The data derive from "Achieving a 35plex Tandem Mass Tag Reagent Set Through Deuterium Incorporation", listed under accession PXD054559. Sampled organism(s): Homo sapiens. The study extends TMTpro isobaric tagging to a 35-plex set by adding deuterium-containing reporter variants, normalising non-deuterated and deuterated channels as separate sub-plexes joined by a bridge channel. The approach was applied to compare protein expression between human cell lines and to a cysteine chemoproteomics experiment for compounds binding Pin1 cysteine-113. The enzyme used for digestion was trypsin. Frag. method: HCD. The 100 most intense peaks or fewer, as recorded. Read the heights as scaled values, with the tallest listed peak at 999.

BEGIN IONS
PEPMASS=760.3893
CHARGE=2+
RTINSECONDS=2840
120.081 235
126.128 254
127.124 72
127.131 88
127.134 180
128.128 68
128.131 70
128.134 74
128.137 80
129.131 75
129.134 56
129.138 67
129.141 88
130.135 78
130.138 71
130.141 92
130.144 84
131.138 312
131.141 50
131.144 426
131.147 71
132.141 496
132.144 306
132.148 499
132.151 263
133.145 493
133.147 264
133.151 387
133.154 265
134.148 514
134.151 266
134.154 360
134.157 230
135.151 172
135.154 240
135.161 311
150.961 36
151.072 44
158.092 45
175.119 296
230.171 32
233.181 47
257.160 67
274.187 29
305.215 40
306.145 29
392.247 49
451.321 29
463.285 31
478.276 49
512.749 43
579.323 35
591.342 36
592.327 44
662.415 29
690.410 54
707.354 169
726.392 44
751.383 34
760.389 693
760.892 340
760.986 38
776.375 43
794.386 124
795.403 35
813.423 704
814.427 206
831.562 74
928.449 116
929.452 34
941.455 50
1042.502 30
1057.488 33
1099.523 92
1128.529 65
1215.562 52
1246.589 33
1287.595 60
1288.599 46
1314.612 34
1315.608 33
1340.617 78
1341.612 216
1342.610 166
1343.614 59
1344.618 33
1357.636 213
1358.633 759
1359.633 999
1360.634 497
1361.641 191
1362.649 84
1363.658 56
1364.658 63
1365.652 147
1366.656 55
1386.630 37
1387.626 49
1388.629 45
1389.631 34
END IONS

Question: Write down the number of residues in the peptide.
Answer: 11 residues.

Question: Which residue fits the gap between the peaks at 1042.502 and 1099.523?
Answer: Gap of 57.021 observed, consistent with residue mass 57.021 for glycine (G).

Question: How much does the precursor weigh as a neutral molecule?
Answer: Applying (m/z − 1.00728) × 2 yields 1518.764 Da.

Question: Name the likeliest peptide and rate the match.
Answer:
1. [+304.2071]-SAEDSFTGFVR | 99%

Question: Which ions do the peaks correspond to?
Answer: 175.119 is y1; 274.187 is y2; 478.276 is y4; 579.323 is y5; 726.392 is y6; 813.423 is y7; 928.449 is y8; 1057.488 is y9; 1128.529 is y10; 392.247 is b1; 463.285 is b2; 592.327 is b3; 707.354 is b4; 794.386 is b5; 941.455 is b6; 1042.502 is b7; 1099.523 is b8; 1246.589 is b9; 158.092 is y1-17; 257.160 is y2-17; 776.375 is b5-18; 751.383 is precursor-18^2+; 760.389 is precursor^2+; 306.145 is FTG internal; 120.081 is Imm-F; 305.215 is cleaved tag; 126.128 is reporter; 127.124 is reporter; 127.131 is reporter; 127.134 is reporter; 128.128 is reporter; 128.131 is reporter; 128.134 is reporter; 128.137 is reporter; 129.131 is reporter; 129.134 is reporter; 129.138 is reporter; 129.141 is reporter; 130.135 is reporter; 130.138 is reporter; 130.141 is reporter; 130.144 is reporter; 131.138 is reporter; 131.141 is reporter; 131.144 is reporter; 131.147 is reporter; 132.141 is reporter; 132.144 is reporter; 132.148 is reporter; 132.151 is reporter; 133.145 is reporter; 133.147 is reporter; 133.151 is reporter; 133.154 is reporter; 134.148 is reporter; 134.151 is reporter; 134.154 is reporter; 134.157 is reporter; 135.151 is reporter; 135.154 is reporter; 135.161 is reporter; 760.892 is precursor^2+ iso1; 814.427 is y7 iso1; 929.452 is y8 iso1

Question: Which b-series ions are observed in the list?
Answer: b1, b2, b3, b4, b5, b6, b7, b8 and b9.